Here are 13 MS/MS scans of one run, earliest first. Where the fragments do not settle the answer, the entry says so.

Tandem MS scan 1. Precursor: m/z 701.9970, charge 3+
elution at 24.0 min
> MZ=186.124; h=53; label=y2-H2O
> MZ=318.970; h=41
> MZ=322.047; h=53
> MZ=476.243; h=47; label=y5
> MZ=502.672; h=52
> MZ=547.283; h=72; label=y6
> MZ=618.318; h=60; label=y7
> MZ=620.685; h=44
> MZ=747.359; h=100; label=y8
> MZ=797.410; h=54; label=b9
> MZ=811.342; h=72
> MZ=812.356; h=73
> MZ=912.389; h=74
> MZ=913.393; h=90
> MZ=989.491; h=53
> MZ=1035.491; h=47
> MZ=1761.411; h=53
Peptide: AGKPEATAASGQ[+0.9840]TDAEAAGNTGK
Reliability: 0.60

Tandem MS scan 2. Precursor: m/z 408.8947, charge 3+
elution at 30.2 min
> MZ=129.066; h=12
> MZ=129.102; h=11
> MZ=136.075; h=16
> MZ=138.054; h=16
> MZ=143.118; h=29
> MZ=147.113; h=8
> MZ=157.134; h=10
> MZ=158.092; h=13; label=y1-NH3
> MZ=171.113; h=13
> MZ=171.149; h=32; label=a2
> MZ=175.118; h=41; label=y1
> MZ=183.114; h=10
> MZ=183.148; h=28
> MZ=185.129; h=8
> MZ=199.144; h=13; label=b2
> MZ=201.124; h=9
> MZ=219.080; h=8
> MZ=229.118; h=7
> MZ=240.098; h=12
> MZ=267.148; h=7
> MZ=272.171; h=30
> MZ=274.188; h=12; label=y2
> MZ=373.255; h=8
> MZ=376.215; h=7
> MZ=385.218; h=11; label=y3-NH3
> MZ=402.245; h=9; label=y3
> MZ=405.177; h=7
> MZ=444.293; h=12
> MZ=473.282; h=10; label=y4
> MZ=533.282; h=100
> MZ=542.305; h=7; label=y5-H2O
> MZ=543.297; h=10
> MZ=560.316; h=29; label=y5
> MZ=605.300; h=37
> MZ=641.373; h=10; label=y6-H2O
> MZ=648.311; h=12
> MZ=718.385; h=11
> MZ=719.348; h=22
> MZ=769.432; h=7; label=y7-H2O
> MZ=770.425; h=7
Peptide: VVE[-18.0106]QQVSAQVR
Reliability: 0.70
Competing matches: VVEQQVS[-18.0106]AQVR (0.10)

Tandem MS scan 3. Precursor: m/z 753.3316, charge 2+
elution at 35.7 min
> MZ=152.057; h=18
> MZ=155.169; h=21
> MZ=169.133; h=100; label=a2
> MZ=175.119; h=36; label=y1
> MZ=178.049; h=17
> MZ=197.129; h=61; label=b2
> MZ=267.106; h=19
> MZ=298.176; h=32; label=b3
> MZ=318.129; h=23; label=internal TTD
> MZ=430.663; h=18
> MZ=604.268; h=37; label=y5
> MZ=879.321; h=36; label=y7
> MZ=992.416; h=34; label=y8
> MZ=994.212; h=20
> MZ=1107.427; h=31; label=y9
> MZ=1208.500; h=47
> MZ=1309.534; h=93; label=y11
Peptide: PVTTDIC[+57.0215]DANEDR
Reliability: 0.99

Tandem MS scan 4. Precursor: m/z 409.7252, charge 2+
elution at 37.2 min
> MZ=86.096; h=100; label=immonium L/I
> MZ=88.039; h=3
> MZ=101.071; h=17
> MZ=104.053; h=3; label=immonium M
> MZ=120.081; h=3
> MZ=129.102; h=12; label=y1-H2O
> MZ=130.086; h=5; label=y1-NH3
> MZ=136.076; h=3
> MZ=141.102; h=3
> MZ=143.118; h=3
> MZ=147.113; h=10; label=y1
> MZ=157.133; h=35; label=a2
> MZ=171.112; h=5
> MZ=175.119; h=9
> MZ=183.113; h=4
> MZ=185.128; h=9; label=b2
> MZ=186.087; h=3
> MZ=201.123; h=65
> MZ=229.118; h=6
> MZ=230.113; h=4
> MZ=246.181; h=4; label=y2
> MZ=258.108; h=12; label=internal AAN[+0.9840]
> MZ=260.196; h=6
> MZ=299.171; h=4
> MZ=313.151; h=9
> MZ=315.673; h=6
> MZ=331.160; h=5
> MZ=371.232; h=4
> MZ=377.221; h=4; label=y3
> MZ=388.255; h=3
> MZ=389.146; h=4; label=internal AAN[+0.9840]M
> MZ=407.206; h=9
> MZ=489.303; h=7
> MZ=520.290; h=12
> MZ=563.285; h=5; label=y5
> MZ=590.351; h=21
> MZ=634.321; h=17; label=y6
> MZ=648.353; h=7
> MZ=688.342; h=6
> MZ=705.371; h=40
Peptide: ALAAN[+0.9840]MVK
Reliability: 0.80

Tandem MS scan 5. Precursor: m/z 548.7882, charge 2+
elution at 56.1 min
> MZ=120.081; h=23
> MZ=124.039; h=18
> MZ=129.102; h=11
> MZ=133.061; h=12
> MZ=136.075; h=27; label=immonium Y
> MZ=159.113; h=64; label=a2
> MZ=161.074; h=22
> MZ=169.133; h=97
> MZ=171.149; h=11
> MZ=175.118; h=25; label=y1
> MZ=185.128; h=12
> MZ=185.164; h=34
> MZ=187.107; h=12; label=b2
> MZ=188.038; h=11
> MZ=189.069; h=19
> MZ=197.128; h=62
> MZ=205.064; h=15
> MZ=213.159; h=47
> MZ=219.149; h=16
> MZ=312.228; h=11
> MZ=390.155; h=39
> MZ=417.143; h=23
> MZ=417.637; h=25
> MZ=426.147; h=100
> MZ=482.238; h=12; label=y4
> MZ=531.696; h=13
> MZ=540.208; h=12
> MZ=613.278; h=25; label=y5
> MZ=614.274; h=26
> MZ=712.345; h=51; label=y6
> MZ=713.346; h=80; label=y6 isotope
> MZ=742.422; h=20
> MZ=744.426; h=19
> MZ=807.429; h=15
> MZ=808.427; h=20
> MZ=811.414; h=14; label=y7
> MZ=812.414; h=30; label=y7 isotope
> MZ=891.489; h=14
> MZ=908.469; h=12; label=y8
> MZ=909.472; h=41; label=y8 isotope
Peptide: SVPVVMYGSR with an M+2 precursor
Reliability: 0.99

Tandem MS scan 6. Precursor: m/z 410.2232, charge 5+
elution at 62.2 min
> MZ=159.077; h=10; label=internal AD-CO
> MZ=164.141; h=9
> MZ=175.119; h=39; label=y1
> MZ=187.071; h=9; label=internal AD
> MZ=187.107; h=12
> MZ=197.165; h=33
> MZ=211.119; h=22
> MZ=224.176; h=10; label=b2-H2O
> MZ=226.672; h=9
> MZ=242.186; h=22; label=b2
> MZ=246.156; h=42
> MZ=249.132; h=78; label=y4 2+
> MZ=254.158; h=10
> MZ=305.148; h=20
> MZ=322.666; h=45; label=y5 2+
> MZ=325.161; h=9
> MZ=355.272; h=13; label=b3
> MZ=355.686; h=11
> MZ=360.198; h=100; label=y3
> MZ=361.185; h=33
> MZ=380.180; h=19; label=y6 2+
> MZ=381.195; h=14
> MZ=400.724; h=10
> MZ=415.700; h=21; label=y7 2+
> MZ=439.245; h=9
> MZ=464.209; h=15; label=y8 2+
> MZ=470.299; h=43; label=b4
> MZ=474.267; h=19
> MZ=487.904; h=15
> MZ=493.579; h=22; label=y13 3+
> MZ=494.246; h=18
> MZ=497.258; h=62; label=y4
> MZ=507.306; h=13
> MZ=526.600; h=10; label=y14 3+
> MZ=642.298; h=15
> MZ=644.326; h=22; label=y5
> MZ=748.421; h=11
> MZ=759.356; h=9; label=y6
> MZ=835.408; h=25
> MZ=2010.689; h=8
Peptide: KIIDVARPNLD[-18.0106]ADFHGQR
Reliability: 0.90

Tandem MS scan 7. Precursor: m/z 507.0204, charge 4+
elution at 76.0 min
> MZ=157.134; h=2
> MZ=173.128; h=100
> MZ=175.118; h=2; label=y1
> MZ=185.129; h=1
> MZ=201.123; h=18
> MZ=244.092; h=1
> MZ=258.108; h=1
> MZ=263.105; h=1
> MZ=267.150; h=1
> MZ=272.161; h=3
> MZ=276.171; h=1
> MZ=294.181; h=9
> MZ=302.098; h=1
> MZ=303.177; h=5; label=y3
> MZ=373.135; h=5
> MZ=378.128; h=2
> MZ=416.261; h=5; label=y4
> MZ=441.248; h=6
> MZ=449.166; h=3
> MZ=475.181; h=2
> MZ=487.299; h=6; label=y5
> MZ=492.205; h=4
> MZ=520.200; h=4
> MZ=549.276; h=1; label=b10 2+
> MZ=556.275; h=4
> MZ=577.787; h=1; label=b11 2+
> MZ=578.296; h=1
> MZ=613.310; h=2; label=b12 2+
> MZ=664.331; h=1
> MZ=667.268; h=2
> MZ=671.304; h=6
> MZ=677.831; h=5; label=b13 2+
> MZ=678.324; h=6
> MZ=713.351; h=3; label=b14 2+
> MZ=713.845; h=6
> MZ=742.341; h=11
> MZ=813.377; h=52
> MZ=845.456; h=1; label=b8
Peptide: RGYAVQVAHN[+0.9840]GAEALALAGR
Reliability: 0.85

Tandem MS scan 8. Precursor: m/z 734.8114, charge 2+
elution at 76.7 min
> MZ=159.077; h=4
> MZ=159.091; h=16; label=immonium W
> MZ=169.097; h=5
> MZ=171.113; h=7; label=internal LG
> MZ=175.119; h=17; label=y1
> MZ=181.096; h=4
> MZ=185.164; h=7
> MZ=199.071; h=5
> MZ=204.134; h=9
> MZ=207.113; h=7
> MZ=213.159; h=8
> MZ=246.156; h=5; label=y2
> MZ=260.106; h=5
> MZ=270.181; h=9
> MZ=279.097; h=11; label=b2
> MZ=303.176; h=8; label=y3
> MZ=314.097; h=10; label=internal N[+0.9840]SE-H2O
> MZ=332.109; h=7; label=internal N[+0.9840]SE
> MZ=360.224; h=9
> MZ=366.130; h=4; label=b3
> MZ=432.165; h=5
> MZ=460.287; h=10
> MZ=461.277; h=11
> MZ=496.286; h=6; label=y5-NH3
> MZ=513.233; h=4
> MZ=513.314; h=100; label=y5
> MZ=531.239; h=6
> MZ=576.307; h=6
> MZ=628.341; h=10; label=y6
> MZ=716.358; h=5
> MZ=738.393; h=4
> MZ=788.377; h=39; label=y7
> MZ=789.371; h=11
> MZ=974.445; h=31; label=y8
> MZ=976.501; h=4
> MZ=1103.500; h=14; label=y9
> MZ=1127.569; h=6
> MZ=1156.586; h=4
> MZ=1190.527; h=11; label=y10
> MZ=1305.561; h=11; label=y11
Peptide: YN[+0.9840]SEWC[+57.0215]DPLGAR
Reliability: 0.99

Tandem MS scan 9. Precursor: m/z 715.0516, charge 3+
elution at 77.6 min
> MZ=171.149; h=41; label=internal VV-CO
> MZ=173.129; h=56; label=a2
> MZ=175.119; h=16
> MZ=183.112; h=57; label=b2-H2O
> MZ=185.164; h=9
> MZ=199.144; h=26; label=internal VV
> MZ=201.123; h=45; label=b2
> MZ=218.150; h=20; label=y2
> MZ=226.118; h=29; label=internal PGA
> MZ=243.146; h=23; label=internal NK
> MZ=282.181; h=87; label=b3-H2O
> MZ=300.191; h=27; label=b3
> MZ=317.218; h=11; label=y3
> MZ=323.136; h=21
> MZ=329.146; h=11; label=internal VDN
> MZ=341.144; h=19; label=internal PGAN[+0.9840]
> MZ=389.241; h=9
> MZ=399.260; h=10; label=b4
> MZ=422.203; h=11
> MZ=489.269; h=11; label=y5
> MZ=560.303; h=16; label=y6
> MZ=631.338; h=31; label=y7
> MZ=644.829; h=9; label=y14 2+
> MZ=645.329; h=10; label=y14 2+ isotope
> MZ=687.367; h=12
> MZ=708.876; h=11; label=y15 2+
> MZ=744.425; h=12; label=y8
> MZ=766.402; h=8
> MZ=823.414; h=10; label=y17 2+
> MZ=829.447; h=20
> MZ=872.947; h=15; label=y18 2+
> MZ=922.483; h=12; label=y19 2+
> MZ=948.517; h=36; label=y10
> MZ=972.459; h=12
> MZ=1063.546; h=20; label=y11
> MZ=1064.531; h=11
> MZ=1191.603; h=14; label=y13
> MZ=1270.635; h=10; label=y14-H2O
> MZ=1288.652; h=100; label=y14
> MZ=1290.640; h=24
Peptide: VTVVVDNKPGAN[+0.9840]GFIAAGDVAK
Reliability: 0.99

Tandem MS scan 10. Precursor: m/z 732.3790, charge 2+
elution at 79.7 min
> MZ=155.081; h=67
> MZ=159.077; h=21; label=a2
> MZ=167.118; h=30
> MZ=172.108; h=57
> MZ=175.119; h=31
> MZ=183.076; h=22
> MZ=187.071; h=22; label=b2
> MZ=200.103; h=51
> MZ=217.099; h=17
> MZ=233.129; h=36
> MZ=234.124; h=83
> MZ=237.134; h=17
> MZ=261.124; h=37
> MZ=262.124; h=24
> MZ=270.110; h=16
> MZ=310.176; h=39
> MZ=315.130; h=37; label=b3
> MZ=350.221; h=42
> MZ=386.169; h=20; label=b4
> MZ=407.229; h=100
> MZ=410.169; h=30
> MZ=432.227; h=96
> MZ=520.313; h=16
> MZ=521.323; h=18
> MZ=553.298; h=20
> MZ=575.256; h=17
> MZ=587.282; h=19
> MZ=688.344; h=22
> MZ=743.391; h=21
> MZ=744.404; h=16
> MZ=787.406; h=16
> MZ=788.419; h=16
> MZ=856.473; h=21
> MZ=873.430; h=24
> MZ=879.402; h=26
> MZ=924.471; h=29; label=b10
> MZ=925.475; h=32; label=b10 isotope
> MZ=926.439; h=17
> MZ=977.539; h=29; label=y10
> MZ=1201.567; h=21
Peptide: DAQATPVAVADVVAH
Reliability: 0.45

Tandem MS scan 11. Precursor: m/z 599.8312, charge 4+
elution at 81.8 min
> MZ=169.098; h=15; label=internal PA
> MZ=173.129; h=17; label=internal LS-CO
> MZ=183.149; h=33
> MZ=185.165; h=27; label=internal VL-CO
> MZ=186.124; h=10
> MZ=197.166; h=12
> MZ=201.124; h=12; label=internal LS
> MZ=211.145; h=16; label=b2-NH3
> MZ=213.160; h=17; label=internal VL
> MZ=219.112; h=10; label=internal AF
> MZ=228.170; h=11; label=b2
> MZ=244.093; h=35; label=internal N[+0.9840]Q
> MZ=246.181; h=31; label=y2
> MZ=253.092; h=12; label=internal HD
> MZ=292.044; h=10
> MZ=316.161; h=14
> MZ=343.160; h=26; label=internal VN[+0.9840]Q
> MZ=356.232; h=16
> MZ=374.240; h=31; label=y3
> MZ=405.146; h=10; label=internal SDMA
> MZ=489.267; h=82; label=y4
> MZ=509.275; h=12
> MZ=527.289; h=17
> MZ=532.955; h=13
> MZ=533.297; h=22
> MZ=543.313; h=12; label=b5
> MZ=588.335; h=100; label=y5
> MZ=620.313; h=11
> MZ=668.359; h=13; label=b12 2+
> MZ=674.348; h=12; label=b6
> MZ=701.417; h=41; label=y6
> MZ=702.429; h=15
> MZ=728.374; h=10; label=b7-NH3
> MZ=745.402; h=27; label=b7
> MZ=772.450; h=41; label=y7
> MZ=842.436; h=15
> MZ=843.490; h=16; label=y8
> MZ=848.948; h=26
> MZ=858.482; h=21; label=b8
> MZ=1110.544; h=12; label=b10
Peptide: KVLSDMAIHDKPAFAAIVN[+0.9840]QVK
Reliability: 0.98

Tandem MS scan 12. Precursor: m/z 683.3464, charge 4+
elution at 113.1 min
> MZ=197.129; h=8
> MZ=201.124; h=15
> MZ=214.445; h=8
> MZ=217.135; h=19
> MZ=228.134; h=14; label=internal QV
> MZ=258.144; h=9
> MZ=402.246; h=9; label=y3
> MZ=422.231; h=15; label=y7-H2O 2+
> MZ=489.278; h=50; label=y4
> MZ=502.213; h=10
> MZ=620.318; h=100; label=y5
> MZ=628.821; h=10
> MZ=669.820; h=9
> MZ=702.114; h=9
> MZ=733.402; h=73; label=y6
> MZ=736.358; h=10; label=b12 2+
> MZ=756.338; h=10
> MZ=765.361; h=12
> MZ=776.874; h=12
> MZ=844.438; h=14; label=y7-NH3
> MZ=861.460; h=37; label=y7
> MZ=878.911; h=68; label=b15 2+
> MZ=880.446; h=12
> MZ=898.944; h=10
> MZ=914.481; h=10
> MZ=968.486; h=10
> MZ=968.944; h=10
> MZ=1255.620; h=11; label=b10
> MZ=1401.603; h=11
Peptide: KVETYLKDYDTN[+0.9840]GLDIQIMSQVR
Reliability: 0.90

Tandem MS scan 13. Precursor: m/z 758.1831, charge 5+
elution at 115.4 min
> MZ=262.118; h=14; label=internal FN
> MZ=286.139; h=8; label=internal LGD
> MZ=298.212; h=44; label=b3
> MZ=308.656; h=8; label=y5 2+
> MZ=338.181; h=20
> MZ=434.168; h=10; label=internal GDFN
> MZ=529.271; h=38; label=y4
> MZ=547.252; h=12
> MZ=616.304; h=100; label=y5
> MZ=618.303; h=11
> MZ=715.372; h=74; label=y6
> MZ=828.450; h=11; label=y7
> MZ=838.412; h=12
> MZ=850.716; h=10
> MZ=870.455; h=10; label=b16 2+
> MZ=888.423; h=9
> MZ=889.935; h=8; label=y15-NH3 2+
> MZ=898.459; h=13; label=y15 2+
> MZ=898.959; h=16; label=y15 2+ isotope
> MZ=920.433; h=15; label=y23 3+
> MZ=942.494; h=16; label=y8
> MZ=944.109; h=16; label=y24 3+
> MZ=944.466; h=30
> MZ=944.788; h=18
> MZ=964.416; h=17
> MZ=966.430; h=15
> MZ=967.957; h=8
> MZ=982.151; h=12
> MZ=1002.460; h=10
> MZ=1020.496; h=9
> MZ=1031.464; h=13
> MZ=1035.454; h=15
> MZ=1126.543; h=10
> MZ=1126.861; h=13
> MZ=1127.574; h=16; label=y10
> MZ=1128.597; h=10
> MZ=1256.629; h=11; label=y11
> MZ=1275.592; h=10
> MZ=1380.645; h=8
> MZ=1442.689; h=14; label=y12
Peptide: LALLGDFNIAPEDRDVHDPAK[+57.0215]WEGQNLVSPQER
Reliability: 0.35

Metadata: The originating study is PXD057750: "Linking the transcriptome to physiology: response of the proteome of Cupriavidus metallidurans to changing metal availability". The sample originates from Cupriavidus metallidurans CH34. Cupriavidus metallidurans CH34 and its plasmid-free derivative AE104 were challenged with a toxic metal mix or starved of metals with EDTA and compared with untreated controls. Label-free bottom-up proteomics measured the proteome changes after 3 hours (1.5 cell duplications), in soluble and membrane fractions. Proteolytic enzyme: trypsin. Setup: Orbitrap Exploris 480, HCD.